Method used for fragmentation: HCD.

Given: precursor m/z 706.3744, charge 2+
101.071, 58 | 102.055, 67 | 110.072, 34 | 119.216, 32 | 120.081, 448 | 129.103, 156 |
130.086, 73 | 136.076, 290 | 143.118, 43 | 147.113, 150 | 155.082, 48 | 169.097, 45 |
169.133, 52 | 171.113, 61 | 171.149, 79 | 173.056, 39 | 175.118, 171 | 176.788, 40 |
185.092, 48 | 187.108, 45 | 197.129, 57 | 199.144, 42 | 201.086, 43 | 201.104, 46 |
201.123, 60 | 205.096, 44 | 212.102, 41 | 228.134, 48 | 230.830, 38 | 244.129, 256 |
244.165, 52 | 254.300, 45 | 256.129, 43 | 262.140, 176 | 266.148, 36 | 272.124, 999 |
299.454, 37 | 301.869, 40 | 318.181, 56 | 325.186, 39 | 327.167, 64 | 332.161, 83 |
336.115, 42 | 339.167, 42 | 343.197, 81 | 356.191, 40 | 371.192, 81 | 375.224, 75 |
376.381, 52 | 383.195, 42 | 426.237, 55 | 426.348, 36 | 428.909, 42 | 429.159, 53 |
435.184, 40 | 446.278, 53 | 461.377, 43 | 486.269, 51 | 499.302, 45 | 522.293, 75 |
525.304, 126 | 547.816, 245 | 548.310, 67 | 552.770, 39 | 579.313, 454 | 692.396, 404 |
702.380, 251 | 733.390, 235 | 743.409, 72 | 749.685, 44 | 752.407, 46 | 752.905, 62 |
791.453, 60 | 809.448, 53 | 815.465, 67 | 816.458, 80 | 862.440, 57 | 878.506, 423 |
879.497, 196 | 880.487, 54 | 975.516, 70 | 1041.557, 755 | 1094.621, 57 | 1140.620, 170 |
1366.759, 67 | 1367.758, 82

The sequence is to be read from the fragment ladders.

Charge 2+ and m/z 706.3744 put the neutral mass of the precursor at 1410.734 Da.

y series, C-terminal residue first, counted from water plus a proton (19.018):
y1 147.113: +128.095 = K
y2 262.140: +115.027 = D
y3 375.224: +113.084 = L/I
y4 522.293: +147.069 = F
y5 579.313: +57.020 = G
y6 692.396: +113.083 = L/I
y7 791.453: +99.057 = V
y9 1041.557: +250.104 = a gap that could be S + Y
y10 1140.620: +99.063 = V
Whole peptide (MH+) minus the last y ion: 271.12 = a gap that could be D + R

Series: b; read from: N-terminus; start: a proton (1.007):
b2 173.056: +172.049 = a gap that could be D + G
b3 272.124: +99.068 = V
b4 371.192: +99.068 = V

Sequence with mass gaps: [172.049]VV[250.104]VLGFLDK. Mass does not tell L from I, so L stands for either.

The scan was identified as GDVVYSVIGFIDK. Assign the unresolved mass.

- GD: calculated 172.048, observed 172.049
- YS: calculated 250.095, observed 250.104
Whole peptide: calculated 1410.739 Da, measured 1410.734.

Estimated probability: 99%
Explained peaks: {"120.081": "immonium F", "129.103": "y1-H2O", "130.086": "y1-NH3", "136.076": "immonium Y", "143.118": "IG-CO internal", "147.113": "y1", "169.097": "SV-H2O internal", "171.113": "IG internal", "171.149": "VV-CO internal", "173.056": "b2", "187.108": "SV internal", "199.144": "VV internal", "205.096": "GF internal", "244.129": "a3", "262.140": "y2", "272.124": "b3", "318.181": "IGF internal", "343.197": "a4", "371.192": "b4", "375.224": "y3", "522.293": "y4", "579.313": "y5", "692.396": "y6", "791.453": "y7", "878.506": "y8", "1041.557": "y9", "1140.620": "y10"}